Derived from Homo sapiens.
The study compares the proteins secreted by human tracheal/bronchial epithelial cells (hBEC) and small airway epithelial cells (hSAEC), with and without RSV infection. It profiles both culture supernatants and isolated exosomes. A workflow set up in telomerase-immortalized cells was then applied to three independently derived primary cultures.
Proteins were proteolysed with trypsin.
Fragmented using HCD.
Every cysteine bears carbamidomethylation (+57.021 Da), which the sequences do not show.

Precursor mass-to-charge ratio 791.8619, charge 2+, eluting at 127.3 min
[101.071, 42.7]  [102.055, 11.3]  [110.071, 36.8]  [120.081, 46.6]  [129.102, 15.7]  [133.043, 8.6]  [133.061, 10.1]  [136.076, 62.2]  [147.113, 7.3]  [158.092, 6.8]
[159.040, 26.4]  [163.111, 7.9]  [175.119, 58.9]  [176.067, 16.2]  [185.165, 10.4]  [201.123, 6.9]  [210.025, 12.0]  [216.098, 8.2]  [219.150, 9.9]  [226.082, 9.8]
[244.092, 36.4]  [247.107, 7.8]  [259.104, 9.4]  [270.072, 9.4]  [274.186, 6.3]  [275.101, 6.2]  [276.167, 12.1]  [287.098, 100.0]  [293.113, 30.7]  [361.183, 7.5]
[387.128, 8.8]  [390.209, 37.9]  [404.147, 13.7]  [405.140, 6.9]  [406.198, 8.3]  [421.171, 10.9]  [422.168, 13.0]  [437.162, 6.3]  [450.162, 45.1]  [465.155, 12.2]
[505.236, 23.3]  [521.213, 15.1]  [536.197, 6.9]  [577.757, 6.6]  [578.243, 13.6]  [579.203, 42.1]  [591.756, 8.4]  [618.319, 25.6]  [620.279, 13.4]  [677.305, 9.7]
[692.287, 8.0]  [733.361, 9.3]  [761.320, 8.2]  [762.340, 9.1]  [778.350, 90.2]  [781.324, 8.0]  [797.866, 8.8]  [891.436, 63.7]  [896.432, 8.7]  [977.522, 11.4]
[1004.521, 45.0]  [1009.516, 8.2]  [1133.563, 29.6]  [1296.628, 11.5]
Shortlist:
  [+43.0058]-DQYELLCLDNTR, 0.99
Modified residues: carbamylation on the N-terminus; Calculated monoisotopic mass: 1581.7093 Da; Intensity explained: 66%; Protein match: Serotransferrin (TF, P02787); Location: 240-251; Order not shown by the fragments: none
Assignments:
287.098: b2
778.350: y6
891.436: y7
136.076: imm. Y
175.119: y1
450.162: b3
1004.521: y8
101.071: imm. Q
579.203: b4
390.209: y3
293.113: int(YE)
1133.563: y9
159.040: b1
618.319: y5
505.236: y4
422.168: a3
276.167: y2
1296.628: y10
102.055: imm. E
421.171: int(QYE)
270.072: b2-17
259.104: a2
133.043: imm. C(cam)
406.198: int(YEL)
216.098: int(NT)
761.320: y6-17
692.287: b5
158.092: y1-17
275.101: int(YE-18)